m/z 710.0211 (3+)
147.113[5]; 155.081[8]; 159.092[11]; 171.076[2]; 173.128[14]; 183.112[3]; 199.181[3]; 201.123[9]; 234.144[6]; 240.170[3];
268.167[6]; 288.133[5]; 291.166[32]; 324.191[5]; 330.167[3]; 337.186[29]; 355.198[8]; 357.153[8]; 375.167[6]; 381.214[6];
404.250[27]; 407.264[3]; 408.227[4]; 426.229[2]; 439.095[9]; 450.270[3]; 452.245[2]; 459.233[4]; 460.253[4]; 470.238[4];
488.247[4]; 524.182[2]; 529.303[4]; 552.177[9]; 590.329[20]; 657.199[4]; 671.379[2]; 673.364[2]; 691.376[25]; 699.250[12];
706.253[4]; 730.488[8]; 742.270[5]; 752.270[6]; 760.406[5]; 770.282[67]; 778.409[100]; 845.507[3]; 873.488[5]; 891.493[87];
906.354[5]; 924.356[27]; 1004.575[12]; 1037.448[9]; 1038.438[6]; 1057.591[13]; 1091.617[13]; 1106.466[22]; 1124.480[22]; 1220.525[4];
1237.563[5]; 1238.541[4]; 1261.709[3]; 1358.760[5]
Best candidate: C(+119.00)TDIFAPGLSILSTWIGSK (probable)
Modifications: cysteinylation on C1; Calculated mass: 2127.0380 Da; Intensity explained: 87%; Cleavages seen: 16 of 18; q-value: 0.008; Protein's organism: Sordaria macrospora; Precursor neutral mass: 2127.041 Da
Peak labels: {"147.11": "y1+", "234.14": "y2+", "291.17": "y3+", "404.25": "y4+", "590.33": "y5+", "691.38": "y6+", "778.41": "y7+", "891.49": "y8+", "1004.58": "y9+", "1091.62": "y10+", "1261.71": "y12+", "1358.76": "y13+", "439.10": "b3+", "552.18": "b4+", "699.25": "b5+", "770.28": "b6+", "924.36": "b8+", "1037.45": "b9+", "1124.48": "b10+", "1237.56": "b11+", "673.36": "y6-H2O+", "337.19": "y6-H2O++", "760.41": "y7-H2O+", "873.49": "y8-H2O+", "671.38": "y13-NH3++", "752.27": "b6-H2O+", "906.35": "b8-H2O+", "1106.47": "b10-H2O+", "524.18": "a4+", "155.08": "PG internal", "173.13": "LS-CO internal", "183.11": "LS-H2O internal", "201.12": "LS internal", "268.17": "PGL internal", "288.13": "TW internal", "330.17": "TDI internal", "355.20": "PGLS internal", "357.15": "STW-H2O internal", "375.17": "STW internal", "488.25": "LSTW internal", "159.09": "W immonium"}

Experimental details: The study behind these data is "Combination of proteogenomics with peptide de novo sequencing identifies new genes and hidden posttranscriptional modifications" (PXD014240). The sample analysed here came from Sordaria macrospora. Experimental condition: strain: R19027 (wild type); genotype: wild type; genome: PRJNA391581; material: mycelium; time: 7 days; medium: BMM liquid medium; method: trypsin digestion, pH 8. The digest was prepared with trypsin.